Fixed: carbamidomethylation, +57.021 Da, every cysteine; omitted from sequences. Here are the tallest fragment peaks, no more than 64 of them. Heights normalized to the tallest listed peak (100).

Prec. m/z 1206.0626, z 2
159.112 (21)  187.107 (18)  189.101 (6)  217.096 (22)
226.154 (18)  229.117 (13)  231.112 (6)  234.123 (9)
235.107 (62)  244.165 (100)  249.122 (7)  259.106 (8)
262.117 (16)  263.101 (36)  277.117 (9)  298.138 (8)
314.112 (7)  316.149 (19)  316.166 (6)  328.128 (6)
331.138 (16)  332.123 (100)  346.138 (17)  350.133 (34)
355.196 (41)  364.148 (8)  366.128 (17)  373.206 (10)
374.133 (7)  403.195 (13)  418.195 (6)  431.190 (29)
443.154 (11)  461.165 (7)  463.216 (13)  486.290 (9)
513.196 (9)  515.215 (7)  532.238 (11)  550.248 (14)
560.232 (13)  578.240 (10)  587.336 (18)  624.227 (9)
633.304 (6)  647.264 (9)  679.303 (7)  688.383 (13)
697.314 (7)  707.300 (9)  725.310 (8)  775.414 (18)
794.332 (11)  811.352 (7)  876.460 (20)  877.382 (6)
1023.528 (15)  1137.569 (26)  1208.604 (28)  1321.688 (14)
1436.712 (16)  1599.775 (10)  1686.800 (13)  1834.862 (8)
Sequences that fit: {"N(deam)FSVEFSYDLANFTSTTLEPK": "very high"}
Formula: C110H159N23O38 | Calculated monoisotopic mass: 2410.1216 Da | Mass error: -4.6 ppm | Backbone bonds with an ion: 17 of 20 | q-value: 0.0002 | Source protein: Uncharacterized protein (Fjoh_3442, A5FEB7) | Protein positions: 147-167 | Taxon: Flavobacterium johnsoniae | Observed mass: 2410.111 Da
Fragment assignments: 159.112: internal-SV-CO, 187.107: internal-SV, 226.154: y2-H2O, 229.117: internal-VE, 231.112: internal-FT-H2O, 234.123: internal-NF-CO, 235.107: a2, 244.165: y2, 249.122: internal-FT, 259.106: internal-EF-H2O, 262.117: internal-NF, 263.101: b2, 277.117: internal-EF, 298.138: internal-SVE-H2O, 316.149: internal-SVE, 332.123: b3-H2O, 346.138: internal-EFS-H2O, 350.133: b3, 355.196: y3-H2O, 364.148: internal-EFS, 366.128: internal-SYD, 373.206: y3, 431.190: b4-H2O, 463.216: internal-FSVE, 486.290: y4, 513.196: internal-FSYD, 550.248: a5, 560.232: b5-H2O, 578.240: b5, 587.336: y5, 688.383: y6, 697.314: a6, 707.300: b6-H2O, 725.310: b6, 775.414: y7, 794.332: b7-H2O, 876.460: y8, 1023.528: y9, 1137.569: y10, 1208.604: y11, 1321.688: y12, 1436.712: y13, 1599.775: y14, 1686.800: y15

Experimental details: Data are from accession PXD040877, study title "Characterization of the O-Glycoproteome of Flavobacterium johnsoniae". The sample material stems from Flavobacterium johnsoniae UW101. The sample: strain: UW101; material: soluble fraction; extract: SDS-PAGE gel bands, trypsin digest. enzyme=trypsin. Analysis was carried out on Orbitrap Fusion Lumos.